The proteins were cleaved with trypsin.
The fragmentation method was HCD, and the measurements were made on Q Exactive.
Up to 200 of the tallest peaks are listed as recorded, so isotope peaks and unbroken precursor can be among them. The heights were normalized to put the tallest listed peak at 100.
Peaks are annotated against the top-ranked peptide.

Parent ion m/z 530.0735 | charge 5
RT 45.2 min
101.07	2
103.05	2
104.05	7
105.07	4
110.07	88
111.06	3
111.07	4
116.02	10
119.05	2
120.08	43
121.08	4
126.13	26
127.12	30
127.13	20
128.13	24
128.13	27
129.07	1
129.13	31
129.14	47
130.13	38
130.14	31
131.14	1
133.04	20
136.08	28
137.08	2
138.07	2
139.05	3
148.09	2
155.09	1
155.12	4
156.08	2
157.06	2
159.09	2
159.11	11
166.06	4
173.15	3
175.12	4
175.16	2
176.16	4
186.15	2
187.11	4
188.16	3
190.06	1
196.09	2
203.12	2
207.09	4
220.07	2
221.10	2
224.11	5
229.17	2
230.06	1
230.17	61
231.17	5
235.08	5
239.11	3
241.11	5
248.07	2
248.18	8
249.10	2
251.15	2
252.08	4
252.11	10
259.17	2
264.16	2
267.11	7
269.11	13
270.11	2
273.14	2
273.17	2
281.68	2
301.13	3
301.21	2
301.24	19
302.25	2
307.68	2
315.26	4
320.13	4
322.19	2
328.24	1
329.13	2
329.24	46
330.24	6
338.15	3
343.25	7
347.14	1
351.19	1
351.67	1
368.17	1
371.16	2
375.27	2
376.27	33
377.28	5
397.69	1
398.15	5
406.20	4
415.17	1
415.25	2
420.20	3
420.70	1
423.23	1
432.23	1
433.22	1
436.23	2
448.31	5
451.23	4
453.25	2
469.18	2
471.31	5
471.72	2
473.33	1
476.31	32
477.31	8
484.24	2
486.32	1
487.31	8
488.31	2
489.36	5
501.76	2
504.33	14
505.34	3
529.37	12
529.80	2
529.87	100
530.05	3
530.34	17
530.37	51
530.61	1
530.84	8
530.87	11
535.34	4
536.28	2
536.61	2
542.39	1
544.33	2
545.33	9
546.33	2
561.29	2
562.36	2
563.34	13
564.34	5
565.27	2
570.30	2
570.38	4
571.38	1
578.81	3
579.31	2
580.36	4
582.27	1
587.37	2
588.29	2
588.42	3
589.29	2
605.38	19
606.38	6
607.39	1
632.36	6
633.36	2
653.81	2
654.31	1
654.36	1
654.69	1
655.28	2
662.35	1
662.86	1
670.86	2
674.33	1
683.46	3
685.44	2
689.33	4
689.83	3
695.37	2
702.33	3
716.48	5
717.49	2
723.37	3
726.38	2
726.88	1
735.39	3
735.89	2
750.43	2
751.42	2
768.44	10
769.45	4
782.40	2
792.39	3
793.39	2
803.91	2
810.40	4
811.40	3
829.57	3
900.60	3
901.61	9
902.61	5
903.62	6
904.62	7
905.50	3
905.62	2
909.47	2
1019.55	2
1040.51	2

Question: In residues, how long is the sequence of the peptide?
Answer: 18 residues long.

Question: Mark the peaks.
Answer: 110.07: imm. H; 230.17: tag ion; 129.14: reporter ion; 329.24: b1; 120.08: imm. F; 130.13: reporter ion; 376.27: y1; 476.31: b2; 130.14: reporter ion; 129.13: reporter ion; 127.12: reporter ion; 136.08: imm. Y; 128.13: reporter ion; 126.13: reporter ion; 128.13: reporter ion; 133.04: imm. C(cam); 127.13: reporter ion; 301.24: a1; 605.38: y3; 504.33: y2; 563.34: b3; 269.11: internal MH; 159.11: internal SV-CO; 252.11: internal HN; 768.44: y4; 545.33: b3-H2O; 477.31: b2 iso1; 487.31: y2-NH3; 104.05: imm. M; 267.11: internal HE; 330.24: b1 iso1; 606.38: y3 iso1; 377.28: y1 iso1; 398.15: internal MHE; 231.17: tag ion iso1; 564.34: b3 iso1; 241.11: internal MH-CO; 448.31: a2; 224.11: internal HN-CO; 111.07: imm. H iso1; 810.40: b5; 187.11: internal SV; 451.23: internal HEAL; 769.45: y4 iso1; 535.34: a3; 320.13: internal HEA-H2O; 121.08: imm. F iso1; 689.33: b10 2+; 735.39: y10 2+; 338.15: internal HEA; 723.37: b4; 792.39: b5-H2O; 905.50: y5; 578.81: y7 2+; 811.40: b5 iso1; 505.34: y2 iso1; 301.13: internal HY; 689.83: b10 2+ iso1; 239.11: internal HE-CO; 249.10: internal HE-H2O; 453.25: y5 2+; 803.91: y11 2+; 909.47: b6; 273.14: internal HY-CO; 695.37: a4; 653.81: b9 2+; 101.07: imm. Q; 469.18: internal MHEA; 248.07: internal SC[Carbamidomethyl]; 322.19: internal ALH; 329.13: internal C[Carbamidomethyl]SV-H2O; 726.38: y10-H2O 2+; 735.89: y10 2+ iso1; 579.31: y7 2+ iso1; 251.15: internal LH; 220.07: internal SC[Carbamidomethyl]-CO; 751.42: y4-NH3; 1019.55: y6; 137.08: imm. Y iso1; 670.86: y9 2+; 436.23: internal ALHN; 302.25: a1 iso1; 587.37: y3-H2O; 1040.51: b7; 589.29: b8 2+; 793.39: b5-H2O iso1; 546.33: b3-H2O iso1; 536.61: y11 3+ iso1; 782.40: a5; 488.31: y2-NH3 iso1; 750.43: y4-H2O; 536.28: y11 3+; 501.76: y6-NH3 2+; 270.11: internal MH iso1; 486.32: y2-H2O; 654.31: b9 2+ iso1; 662.86: y9-NH3 2+ iso1; 347.14: internal C[Carbamidomethyl]SV; 131.14: reporter ion; 368.17: internal VMH; 415.17: internal NHY; 607.39: y3 iso2; 230.06: internal SC[Carbamidomethyl]-H2O; 662.35: y9-NH3 2+

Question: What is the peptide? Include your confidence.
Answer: [TMT6plex]-VFSC[Carbamidomethyl]SVMHEALHNHYTQK[TMT6plex]
Probability correct: 99%
Lower-ranked matches: none

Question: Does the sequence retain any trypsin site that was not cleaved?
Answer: None.

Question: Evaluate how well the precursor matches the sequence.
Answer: Taking 530.0722 as the calculated m/z, the error equals +2.4 ppm.

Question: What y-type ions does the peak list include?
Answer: y1, y2, y3, y4, y5, y6, y7, y9, y10 and y11.

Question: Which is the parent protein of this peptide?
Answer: Immunoglobulin gamma-1 heavy chain (P0DOX5), residues 424 to 441 (shared; other genes: 3).